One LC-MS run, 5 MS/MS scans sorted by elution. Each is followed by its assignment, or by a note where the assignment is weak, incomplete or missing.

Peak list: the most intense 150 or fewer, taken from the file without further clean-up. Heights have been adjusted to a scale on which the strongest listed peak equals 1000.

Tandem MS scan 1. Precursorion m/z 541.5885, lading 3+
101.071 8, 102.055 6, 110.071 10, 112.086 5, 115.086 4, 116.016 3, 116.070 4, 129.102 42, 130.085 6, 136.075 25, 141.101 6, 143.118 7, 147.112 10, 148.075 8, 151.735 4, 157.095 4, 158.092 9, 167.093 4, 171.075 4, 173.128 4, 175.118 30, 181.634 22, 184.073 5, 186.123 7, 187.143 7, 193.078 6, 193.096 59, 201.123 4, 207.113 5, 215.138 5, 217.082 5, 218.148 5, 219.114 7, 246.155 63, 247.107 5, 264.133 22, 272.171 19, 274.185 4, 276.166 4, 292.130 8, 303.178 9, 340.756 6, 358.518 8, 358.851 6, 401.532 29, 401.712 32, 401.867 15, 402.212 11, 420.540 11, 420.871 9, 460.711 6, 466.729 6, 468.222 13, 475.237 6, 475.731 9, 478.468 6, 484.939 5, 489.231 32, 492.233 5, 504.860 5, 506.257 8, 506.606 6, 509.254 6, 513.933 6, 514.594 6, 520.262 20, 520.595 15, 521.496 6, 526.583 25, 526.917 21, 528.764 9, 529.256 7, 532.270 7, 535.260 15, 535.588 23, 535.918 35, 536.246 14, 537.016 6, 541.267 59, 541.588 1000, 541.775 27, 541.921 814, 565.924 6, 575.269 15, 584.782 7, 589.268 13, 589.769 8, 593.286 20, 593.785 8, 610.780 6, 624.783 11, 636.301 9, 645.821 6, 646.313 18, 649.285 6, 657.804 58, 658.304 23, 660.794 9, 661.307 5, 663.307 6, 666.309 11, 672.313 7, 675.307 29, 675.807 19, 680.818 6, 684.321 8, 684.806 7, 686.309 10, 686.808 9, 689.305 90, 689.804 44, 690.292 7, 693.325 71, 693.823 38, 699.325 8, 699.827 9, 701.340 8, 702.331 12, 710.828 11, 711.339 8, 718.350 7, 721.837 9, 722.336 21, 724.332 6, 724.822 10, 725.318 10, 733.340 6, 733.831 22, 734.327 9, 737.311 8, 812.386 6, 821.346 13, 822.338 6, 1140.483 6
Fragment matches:
mz,ion
175.118,y_1
246.155,y_2
575.269,y_5
646.313,y_6
401.712,y_7++
401.532,y_10+++
666.309,y_11++
292.130,b_2
821.346,b_6
489.231,b_7++
589.268,b_9++
624.783,b_10++
689.305,b_11++
724.822,b_12++
158.092,y_1-NH3
528.764,y_9-NH3++
593.286,y_10-NH3++
657.804,y_11-NH3++
693.325,y_12-NH3++
193.096,a_1
264.133,a_2
535.588,precursor-H2O+++
535.918,precursor-NH3+++
541.588,precursor+++
102.055,Imm-E
112.086,Imm-R-NH3
136.075,Imm-Y
401.867,y_10+++ isotope
402.212,y_7++ isotope
541.921,precursor+++ isotope
589.769,b_9++ isotope
593.785,y_10-NH3++ isotope
658.304,y_11-NH3++ isotope
689.804,b_11++ isotope
693.823,y_12-NH3++ isotope
725.318,b_12++ isotope
Likeliest peptide: [Carbamidomethyl]-YAEERDRAEAEAR
Confidence in the match: more likely than not
Alternatives: none close

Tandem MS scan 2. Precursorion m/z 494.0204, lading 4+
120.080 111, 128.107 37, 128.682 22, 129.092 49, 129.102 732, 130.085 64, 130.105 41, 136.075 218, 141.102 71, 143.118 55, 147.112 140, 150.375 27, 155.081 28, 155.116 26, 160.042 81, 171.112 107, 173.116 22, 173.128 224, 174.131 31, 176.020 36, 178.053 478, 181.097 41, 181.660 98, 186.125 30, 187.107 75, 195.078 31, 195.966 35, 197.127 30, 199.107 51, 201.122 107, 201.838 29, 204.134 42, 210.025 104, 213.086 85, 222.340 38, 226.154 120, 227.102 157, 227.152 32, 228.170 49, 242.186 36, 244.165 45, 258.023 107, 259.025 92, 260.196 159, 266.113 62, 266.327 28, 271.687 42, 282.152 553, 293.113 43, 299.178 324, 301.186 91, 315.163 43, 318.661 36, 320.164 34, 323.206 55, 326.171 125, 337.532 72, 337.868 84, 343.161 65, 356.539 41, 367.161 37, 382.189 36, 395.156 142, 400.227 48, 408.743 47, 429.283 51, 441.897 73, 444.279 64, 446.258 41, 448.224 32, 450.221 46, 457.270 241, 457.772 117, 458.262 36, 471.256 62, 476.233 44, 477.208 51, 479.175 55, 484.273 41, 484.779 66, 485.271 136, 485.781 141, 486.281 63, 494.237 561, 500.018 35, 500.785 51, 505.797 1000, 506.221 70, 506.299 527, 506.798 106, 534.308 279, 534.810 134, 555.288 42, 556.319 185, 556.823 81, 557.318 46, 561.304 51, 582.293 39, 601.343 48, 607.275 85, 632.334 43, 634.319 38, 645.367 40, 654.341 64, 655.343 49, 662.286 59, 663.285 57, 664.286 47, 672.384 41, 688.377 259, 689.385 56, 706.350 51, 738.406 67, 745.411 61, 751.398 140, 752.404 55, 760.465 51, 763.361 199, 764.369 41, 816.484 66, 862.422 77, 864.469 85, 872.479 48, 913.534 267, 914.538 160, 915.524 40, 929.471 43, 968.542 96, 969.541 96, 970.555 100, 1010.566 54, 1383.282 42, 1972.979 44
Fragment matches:
mz,ion
147.112,y_1
260.196,y_2
446.258,y_4
688.377,y_6
816.484,y_7
408.743,y_7++
913.534,y_8
457.270,y_8++
505.797,y_9++
337.532,y_9+++
556.319,y_10++
228.170,b_2
471.256,b_4
634.319,b_5
763.361,b_6
382.189,b_6++
862.422,b_7
129.102,y_1-H2O
130.085,y_1-NH3
242.186,y_2-H2O
400.227,y_7-NH3++
323.206,int PPK
479.175,int E[Carbamidomethyl]YE
654.341,int PKLEGE
136.075,Imm-Y
130.105,y_1-H2O isotope
337.868,y_9+++ isotope
457.772,y_8++ isotope
506.299,y_9++ isotope
506.798,y_9++ 2nd isotope
556.823,y_10++ isotope
655.343,int PKLEGE isotope
689.385,y_6 isotope
764.369,b_6 isotope
914.538,y_8 isotope
Likeliest peptide: VKGE[Carbamidomethyl]YEVTPPKLEGELK
Confidence in the match: about even
Alternatives: [Carbamidomethyl]-VKGEYEVTPPKLEGELK - less likely

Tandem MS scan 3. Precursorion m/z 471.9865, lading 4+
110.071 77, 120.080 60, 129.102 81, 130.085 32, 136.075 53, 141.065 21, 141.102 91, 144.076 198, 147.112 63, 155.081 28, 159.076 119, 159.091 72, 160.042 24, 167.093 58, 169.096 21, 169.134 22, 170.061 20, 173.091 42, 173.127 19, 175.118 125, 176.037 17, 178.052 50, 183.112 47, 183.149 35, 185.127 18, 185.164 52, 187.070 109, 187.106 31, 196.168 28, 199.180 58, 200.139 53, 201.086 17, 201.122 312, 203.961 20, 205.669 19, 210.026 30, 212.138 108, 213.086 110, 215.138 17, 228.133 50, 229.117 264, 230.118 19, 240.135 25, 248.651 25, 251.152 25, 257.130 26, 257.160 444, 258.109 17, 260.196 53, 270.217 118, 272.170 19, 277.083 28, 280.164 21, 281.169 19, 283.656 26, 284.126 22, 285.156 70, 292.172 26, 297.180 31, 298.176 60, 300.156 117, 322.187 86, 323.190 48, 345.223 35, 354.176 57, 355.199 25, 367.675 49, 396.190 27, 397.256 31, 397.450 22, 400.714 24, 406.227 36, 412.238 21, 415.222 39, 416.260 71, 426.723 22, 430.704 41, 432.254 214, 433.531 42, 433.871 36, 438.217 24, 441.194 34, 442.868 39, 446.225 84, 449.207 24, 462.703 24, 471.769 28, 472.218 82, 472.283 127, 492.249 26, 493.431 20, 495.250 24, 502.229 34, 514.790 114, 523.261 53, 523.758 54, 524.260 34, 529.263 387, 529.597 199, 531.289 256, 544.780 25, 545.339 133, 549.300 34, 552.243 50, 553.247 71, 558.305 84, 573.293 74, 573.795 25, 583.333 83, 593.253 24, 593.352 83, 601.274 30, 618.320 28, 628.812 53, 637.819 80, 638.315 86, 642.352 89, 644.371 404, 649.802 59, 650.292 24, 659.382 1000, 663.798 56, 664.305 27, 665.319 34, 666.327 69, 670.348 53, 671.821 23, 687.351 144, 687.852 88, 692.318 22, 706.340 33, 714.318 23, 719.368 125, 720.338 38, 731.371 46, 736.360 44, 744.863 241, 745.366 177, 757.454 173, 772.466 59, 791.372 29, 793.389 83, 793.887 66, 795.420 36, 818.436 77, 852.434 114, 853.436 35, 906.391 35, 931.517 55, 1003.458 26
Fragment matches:
mz,ion
147.112,y_1
260.196,y_2
397.256,y_3
583.333,y_4
292.172,y_4++
795.420,y_6
852.434,y_7
426.723,y_7++
523.758,y_8++
573.293,y_9++
637.819,y_10++
687.351,y_11++
744.863,y_12++
793.389,y_13++
529.263,y_13+++
229.117,b_2
300.156,b_3
129.102,y_1-H2O
130.085,y_1-NH3
283.656,y_4-NH3++
628.812,y_10-H2O++
201.122,a_2
284.126,int APD
441.194,int PDVE
110.071,Imm-H
159.091,Imm-W
230.118,b_2 isotope
524.260,y_8++ isotope
529.597,y_13+++ isotope
573.795,y_9++ isotope
638.315,y_10++ isotope
687.852,y_11++ isotope
745.366,y_12++ isotope
793.887,y_13++ isotope
853.436,y_7 isotope
Likeliest peptide: VEAPDVEVH[Carbamidomethyl]GPDWHLK
Confidence in the match: more likely than not
Alternatives: VEAPDVEVHGPD[Carbamidomethyl]WHLK - less likely

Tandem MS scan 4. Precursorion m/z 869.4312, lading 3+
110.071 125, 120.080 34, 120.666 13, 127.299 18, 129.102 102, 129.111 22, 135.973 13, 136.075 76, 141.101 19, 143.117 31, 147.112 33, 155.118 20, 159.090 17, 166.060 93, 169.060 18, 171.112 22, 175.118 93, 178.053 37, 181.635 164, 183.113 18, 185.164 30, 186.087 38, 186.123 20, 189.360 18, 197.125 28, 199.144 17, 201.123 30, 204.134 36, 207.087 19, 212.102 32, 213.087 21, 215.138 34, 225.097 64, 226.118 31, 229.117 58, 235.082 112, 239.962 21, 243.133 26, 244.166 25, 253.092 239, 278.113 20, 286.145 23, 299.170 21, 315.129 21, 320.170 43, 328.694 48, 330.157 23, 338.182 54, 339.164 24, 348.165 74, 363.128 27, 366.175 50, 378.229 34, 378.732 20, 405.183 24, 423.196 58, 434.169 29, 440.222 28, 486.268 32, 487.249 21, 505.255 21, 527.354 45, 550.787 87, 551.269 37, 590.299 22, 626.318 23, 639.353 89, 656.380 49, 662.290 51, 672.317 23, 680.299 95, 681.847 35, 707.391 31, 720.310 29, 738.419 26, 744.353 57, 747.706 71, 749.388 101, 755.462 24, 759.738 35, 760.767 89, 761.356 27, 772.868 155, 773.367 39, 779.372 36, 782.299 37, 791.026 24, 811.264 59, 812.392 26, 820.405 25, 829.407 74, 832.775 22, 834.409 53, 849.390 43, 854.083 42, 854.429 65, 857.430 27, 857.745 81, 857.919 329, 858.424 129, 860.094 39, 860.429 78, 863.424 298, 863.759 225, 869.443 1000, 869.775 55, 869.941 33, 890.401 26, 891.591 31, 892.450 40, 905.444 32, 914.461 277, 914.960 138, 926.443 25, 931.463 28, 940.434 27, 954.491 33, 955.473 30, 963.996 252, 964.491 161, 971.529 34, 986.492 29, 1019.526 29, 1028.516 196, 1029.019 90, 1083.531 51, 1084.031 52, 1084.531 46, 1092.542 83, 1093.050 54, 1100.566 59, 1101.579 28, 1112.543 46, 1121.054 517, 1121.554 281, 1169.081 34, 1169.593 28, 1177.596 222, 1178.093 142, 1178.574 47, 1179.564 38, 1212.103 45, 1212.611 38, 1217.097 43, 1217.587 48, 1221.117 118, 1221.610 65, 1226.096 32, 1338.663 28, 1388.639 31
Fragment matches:
mz,ion
175.118,y_1
656.380,y_5
328.694,y_5++
378.229,y_6++
971.529,y_8
486.268,y_8++
1100.566,y_9
550.787,y_9++
744.353,y_13++
772.868,y_14++
829.407,y_15++
857.919,y_16++
914.461,y_17++
963.996,y_18++
1028.516,y_19++
1092.542,y_20++
1121.054,y_21++
747.706,y_21+++
1177.596,y_22++
1221.117,y_23++
166.060,b_1
253.092,b_2
366.175,b_3
423.196,b_4
212.102,b_4++
680.299,b_6
779.372,b_7
892.450,b_8
639.353,y_5-NH3
738.419,y_6-NH3
954.491,y_8-NH3
1083.531,y_9-NH3
820.405,y_15-H2O++
955.473,y_18-NH3++
1112.543,y_21-NH3++
1169.081,y_22-NH3++
1212.103,y_23-H2O++
235.082,b_2-H2O
348.165,b_3-H2O
405.183,b_4-H2O
662.290,b_6-H2O
761.356,b_7-H2O
931.463,b_9-H2O
225.097,a_2
338.182,a_3
863.424,precursor-H2O+++
143.117,int LG-CO
171.112,int LG
183.113,int SL-H2O
186.087,int GQ
201.123,int SL
229.117,int EV
299.170,int LGQ
315.129,int GQE
110.071,Imm-H
129.111,Imm-R
378.732,y_6++ isotope
773.367,y_14++ isotope
858.424,y_16++ isotope
863.759,precursor-H2O+++ isotope
914.960,y_17++ isotope
964.491,y_18++ isotope
1029.019,y_19++ isotope
1084.531,y_9-NH3 isotope
1093.050,y_20++ isotope
1101.579,y_9 isotope
1121.554,y_21++ isotope
1169.593,y_22-NH3++ isotope
1178.093,y_22++ isotope
1212.611,y_23-H2O++ isotope
1221.610,y_23++ isotope
Likeliest peptide: [Formyl]-HSLGQEVIGIGGSQDESEVPVRER
Confidence in the match: highly likely
Alternatives: none close
Monoisotopic mass: 2605.2732 Da
Intensity explained: 63%
Backbone bonds with an ion: 16 of 23
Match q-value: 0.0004
Organism: Mus musculus

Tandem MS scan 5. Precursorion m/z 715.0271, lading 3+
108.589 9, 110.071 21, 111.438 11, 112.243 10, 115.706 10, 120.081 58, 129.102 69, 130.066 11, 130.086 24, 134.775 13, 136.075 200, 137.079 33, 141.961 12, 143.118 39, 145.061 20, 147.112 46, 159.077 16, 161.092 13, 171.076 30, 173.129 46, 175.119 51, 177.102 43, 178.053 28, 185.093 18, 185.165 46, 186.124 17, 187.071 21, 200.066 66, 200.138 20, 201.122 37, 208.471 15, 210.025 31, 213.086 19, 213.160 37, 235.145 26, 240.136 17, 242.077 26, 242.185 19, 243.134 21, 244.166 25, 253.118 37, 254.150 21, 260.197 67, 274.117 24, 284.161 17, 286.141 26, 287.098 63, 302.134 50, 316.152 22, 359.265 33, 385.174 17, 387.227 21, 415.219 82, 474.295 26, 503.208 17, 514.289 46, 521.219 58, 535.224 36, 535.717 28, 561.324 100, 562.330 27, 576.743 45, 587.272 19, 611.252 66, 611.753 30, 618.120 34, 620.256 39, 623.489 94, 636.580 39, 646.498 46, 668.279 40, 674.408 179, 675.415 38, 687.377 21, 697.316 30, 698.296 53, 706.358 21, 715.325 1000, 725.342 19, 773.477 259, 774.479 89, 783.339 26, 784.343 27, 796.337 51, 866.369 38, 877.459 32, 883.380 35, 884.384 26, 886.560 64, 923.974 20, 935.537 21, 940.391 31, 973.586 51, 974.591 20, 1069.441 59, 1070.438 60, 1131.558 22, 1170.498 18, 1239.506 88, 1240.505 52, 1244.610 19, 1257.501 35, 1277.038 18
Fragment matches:
mz,ion
147.112,y_1
260.197,y_2
359.265,y_3
474.295,y_4
561.324,y_5
674.408,y_6
773.477,y_7
886.560,y_8
973.586,y_9
287.098,b_2
668.279,b_5
796.337,b_6
940.391,b_8
1069.441,b_9
535.224,b_9++
1257.501,b_11
129.102,y_1-H2O
130.086,y_1-NH3
242.185,y_2-H2O
576.743,b_10-H2O++
1239.506,b_11-H2O
620.256,b_11-H2O++
145.061,a_1
159.077,int GE-CO
173.129,int SI-CO
185.165,int IV-CO
187.071,int GE
201.122,int SI
213.160,int IV
302.134,int SDV
316.152,int ISD
415.219,int VISD
110.071,Imm-H
120.081,Imm-F
562.330,y_5 isotope
675.415,y_6 isotope
774.479,y_7 isotope
974.591,y_9 isotope
1070.438,b_9 isotope
1240.505,b_11-H2O isotope
Likeliest peptide: [Carbamidomethyl]-DNPHFQSGETSIVISDVLK
Confidence in the match: less likely
Alternatives: D[Carbamidomethyl]NPHFQSGETSIVISDVLK - less likely

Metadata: Material from Mus musculus was analysed. Experimental condition: material: keratinocytes; genotype: Cre-inducible TurboID-MAP3K1 transgenic. Proteins were subjected to digestion with trypsin. Spectra were acquired by HCD fragmentation; the instrument was Orbitrap Eclipse.